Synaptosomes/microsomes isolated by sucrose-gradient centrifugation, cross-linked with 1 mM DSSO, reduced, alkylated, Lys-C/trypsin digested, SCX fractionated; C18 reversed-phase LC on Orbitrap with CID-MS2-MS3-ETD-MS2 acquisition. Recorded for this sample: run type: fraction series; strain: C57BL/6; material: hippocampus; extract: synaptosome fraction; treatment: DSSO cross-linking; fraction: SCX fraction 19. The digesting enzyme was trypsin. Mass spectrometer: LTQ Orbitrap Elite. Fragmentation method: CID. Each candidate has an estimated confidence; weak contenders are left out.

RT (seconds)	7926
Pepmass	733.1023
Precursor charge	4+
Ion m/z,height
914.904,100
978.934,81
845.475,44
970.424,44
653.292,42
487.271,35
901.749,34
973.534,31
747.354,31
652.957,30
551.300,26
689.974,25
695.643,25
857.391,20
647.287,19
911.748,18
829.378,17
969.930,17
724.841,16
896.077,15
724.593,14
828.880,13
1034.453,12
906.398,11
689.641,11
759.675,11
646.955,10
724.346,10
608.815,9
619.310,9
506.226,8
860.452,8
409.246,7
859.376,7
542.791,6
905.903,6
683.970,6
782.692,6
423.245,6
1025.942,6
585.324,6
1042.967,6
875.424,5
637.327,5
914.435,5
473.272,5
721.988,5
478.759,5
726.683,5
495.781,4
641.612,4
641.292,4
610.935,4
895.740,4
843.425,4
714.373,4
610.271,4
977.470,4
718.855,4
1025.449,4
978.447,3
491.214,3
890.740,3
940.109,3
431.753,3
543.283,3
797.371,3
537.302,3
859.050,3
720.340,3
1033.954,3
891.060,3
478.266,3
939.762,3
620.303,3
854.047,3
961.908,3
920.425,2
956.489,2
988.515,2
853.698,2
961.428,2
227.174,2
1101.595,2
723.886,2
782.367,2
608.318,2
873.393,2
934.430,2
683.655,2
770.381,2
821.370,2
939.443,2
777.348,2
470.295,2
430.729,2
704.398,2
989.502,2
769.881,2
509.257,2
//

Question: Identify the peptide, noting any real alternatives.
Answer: LIKDDFLQQN(deam)GYTPYDRFC(cam)PFYK
Estimated confidence: 99%

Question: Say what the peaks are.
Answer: y(14) 2+ = 914.904, y(15) 2+ = 978.934, b(7) = 845.475, y(15)-NH3 2+ = 970.424, y(15) 3+ M+1 = 653.292, b(8) 2+ = 487.271, y(21) 3+ = 901.749, b(8) = 973.534, y(11) 2+ = 747.354, y(15) 3+ = 652.957, b(9) 2+ = 551.300, y(16) 3+ = 695.643, y(13) 2+ = 857.391, y(12) 2+ M+1 = 829.378, y(15)-H2O 2+ = 969.930, y(12) 2+ = 828.880, y(16)-NH3 2+ = 1034.453, y(14)-NH3 2+ = 906.398, b(10) 2+ = 608.815, int KDDF = 506.226, b(9)-NH3 2+ = 542.791, y(14)-H2O 2+ = 905.903, b(7) 2+ = 423.245, b(5) = 585.324, y(16) 2+ = 1042.967, b(11) 2+ = 637.327, b(8)-NH3 2+ = 478.759, b(6)-H2O = 714.373, y(14) 3+ = 610.271, b(12) 2+ = 718.855, int DDFL = 491.214, y(20) 3+ = 859.050, y(16)-H2O 2+ = 1033.954, b(8)-H2O 2+ = 478.266, b(2) = 227.174, b(9) = 1101.595, y(18) 3+ = 782.367, y(22) 3+ = 939.443, b(4) = 470.295, y(7) 2+ = 509.257

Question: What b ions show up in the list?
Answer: b2, b4, b5, b7, b8, b9, b10, b11 and b12.

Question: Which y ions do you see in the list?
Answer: y7, y11, y12, y13, y14, y15, y16, y18, y20, y21 and y22.

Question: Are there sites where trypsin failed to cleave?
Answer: Uncut after K3 and R17; total 2.

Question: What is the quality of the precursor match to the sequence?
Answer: The computed m/z is 733.1021; the error is therefore +0.3 ppm.